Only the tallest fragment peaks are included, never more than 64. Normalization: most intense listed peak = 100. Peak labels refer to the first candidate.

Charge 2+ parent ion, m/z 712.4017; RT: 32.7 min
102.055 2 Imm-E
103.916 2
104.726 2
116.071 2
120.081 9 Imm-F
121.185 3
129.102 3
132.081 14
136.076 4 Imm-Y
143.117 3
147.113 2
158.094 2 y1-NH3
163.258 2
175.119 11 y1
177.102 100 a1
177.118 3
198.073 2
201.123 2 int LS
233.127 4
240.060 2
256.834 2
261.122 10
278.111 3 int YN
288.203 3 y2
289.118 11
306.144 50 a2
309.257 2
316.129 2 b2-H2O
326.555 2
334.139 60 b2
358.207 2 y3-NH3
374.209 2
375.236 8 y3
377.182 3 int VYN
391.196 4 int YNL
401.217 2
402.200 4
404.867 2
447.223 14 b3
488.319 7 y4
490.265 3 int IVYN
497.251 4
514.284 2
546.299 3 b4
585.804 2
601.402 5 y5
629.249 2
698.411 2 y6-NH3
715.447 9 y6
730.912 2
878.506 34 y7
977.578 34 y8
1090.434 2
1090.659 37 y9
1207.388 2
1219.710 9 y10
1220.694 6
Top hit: (+57.02)-FEIVYNLLSLR
Assignment confidence: 0.80
Other candidates: FE(+57.02)IVYNLLSLR, probability 0.05
Positional isomers that this scan does not fully resolve.
Protein match: NADH dehydrogenase [ubiquinone] iron-sulfur protein 3, mitochondrial (NDUFS3, O75489); Residues: 126-136; Organism: Homo sapiens; Observed mass: 1422.789 Da

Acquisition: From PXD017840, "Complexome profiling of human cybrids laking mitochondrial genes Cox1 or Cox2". The material is from Homo sapiens. Experimental condition: run type: fraction series; strain: 143B osteosarcoma-derived cybrid; genotype: lacking mitochondrial MT-CO1 (Cox1); extract: blue-native gel slice, in-gel tryptic digest; fraction: 37. For digestion, trypsin was used. Fragmentation was carried out by HCD, with Q Exactive as the instrument.